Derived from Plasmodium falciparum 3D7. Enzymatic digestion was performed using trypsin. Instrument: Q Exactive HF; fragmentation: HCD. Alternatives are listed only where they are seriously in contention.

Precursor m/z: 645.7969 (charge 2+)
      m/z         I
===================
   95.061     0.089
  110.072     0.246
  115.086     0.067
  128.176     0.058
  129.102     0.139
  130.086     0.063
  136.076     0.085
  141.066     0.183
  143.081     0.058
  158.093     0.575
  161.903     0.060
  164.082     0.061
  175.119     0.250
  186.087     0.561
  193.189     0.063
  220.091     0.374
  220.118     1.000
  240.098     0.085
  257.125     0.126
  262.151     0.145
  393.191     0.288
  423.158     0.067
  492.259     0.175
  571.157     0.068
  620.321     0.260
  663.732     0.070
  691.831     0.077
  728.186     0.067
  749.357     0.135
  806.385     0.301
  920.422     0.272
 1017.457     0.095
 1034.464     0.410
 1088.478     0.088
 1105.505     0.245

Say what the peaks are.
175.119: y1 +R; 262.151: y2 +S; 393.191: y3 +M; 492.259: y4 +V; 620.321: y5 +Q; 749.357: y6 +E; 806.385: y7 +G; 920.422: y8 +N; 1034.464: y9 +N; 1105.505: y10 +A; 186.087: b2 +NA; 257.125: b3 +A; 1017.457: y9-NH3; 1088.478: y10-NH3; 240.098: b3-NH3; 158.093: a2; 115.086: int. AA-CO; 143.081: int. AA

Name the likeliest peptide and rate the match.
NAANNGEQVMSR
Probability: 0.99
Alternative assignments: nothing close

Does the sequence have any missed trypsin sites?
There are none.

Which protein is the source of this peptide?
Knob-associated histidine-rich protein (PF3D7_0202000, Q9TY99), residues 624 to 635.

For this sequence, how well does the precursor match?
Error in ppm: +0.8 (calculated m/z 645.7964).

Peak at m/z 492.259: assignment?
m/z 492.259, ion y4, the last 4 residues (VMSR), charge 1+.